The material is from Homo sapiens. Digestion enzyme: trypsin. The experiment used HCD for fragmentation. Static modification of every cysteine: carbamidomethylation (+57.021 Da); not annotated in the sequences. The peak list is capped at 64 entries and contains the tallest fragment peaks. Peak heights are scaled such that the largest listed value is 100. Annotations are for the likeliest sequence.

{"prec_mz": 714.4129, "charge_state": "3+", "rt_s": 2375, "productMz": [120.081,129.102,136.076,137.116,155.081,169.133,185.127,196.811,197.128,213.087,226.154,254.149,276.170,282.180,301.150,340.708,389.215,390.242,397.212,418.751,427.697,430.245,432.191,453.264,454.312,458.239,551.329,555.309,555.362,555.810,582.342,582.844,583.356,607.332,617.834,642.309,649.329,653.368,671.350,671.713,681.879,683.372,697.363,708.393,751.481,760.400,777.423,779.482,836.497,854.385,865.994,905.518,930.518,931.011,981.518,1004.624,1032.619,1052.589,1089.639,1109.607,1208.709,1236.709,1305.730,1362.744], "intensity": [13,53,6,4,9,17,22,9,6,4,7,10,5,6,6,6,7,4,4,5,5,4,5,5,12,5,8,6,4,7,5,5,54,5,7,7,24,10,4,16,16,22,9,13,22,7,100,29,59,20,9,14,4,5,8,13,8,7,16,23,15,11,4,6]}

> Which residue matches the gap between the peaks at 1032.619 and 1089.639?
Observed difference: 57.020. Matching residue: glycine (G). Residue mass: 57.021.

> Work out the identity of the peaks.
b2-17^2 (120.081), y1-18 (129.102), internal-GP (155.081), internal-PV-28 (169.133), internal-PV (197.128), internal-KP (226.154), internal-PVG (254.149), y4^2 (276.170), b6^2 (340.708), y6^2 (389.215), b7^2 (390.242), b8^2 (418.751), internal-GFKP (430.245), y7^2 (453.264), b4 (454.312), y4 (551.329), y9^2 (555.309), a5 (555.362), y9^2 13C (555.810), b5 (583.356), y11^2 (653.368), y12^2 (681.879), a7 (751.481), y6-17 (760.400), y6 (777.423), b7 (779.482), b8 (836.497), y7 (905.518), a10 (1004.624), b10 (1032.619), y8 (1052.589), b11 (1089.639), y9 (1109.607), a12 (1208.709), b12 (1236.709), y11 (1305.730), y12 (1362.744)

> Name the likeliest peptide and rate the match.
RVVVEPVGPVGFKPETFRK
Est. probability: 99%
Other possibilities: none in contention

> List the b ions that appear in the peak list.
b4, b5, b6, b7, b8, b10, b11 and b12.

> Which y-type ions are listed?
y4, y6, y7, y8, y9, y11 and y12.